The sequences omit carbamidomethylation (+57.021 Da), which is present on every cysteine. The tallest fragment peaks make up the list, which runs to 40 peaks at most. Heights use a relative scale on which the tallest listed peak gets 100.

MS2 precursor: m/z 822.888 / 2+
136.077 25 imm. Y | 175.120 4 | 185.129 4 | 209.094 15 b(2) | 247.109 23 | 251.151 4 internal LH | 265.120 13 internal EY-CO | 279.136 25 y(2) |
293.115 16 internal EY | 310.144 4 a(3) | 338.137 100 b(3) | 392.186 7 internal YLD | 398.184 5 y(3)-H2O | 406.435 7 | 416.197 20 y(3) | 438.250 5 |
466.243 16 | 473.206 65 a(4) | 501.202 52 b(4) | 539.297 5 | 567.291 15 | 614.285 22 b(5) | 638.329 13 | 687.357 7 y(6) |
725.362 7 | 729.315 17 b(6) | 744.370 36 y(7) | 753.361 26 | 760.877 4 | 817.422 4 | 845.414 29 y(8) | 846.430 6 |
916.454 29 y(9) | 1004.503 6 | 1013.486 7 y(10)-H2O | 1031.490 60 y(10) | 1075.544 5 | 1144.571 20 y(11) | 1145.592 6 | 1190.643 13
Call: [Gln->pyro-Glu]-QPEYLDATGGTLHPY
Match probability: 0.99
Alternatives: none
Intensity explained: 77%; Cleavages seen: 10 of 14; Order taken from the database: Q1-P2, G10-L12, P14-Y15

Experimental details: Sample origin: Homo sapiens. The method of fragmentation was HCD.